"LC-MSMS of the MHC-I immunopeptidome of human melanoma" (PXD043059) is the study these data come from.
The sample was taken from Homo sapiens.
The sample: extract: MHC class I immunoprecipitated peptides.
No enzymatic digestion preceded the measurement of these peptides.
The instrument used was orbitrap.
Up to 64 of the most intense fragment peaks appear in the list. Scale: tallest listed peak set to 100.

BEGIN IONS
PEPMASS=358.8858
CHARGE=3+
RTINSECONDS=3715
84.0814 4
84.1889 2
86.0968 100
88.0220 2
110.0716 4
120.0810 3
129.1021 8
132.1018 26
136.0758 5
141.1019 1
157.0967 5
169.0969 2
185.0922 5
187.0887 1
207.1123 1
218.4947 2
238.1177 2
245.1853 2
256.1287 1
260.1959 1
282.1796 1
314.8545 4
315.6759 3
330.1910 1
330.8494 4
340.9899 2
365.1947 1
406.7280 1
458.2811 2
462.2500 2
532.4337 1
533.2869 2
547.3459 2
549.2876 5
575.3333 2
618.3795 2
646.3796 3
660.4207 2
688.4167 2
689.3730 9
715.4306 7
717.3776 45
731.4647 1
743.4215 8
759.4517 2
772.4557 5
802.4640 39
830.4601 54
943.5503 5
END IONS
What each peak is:
132.1018	y1 +L
245.1853	y2 +L
185.0922	b2 +SP
256.1287	b3 +A
549.2876	b5 +HR
717.3776	b7 +PA
830.4601	b8 +L
943.5503	b9 +L
238.1177	b3-18
406.7280	b8-18^2+
157.0967	a2
802.4640	a8
141.1019	PA-28 internal
169.0969	PA internal
282.1796	PAL internal
86.0968	imm(L/I)
110.0716	imm(H)
Best hit: SPAHRPALLL
Chance of being right: 0.99
Molecular formula: C49H83N15O12
Calculated mass: 1073.6346 Da
Backbone bonds with an ion: 6 of 9
Source protein: Sushi repeat-containing protein SRPX (SRPX, P78539)
Taxon: Homo sapiens
Measured neutral mass: 1073.636 Da